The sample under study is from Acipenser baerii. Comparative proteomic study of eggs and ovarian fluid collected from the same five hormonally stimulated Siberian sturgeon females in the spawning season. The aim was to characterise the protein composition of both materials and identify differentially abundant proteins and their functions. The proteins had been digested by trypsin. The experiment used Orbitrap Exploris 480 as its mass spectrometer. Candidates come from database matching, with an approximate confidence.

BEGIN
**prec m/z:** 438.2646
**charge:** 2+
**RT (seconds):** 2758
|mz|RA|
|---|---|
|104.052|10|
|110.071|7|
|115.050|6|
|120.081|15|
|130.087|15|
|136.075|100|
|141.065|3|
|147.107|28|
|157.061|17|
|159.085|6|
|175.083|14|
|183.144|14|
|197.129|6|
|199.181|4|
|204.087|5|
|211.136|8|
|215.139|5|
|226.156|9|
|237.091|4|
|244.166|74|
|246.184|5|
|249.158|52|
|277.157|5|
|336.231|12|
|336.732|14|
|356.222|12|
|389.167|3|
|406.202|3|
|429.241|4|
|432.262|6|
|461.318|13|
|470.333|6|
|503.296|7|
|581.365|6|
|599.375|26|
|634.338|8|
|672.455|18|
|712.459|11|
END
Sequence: YIELLPK (confidence 99%)
Modified residues: none
Mass error: -2.0 ppm
Share of listed intensity explained: 54%
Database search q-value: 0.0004
Neutral mass: 874.515 Da
Peak assignments: 136.075: immonium Y; 244.166: y(2); 249.158: a(2); 599.375: y(5); 130.087: y(1)-NH3; 712.459: y(6); 226.156: y(2)-H2O; 581.365: y(5)-H2O; 470.333: y(4); 277.157: b(2)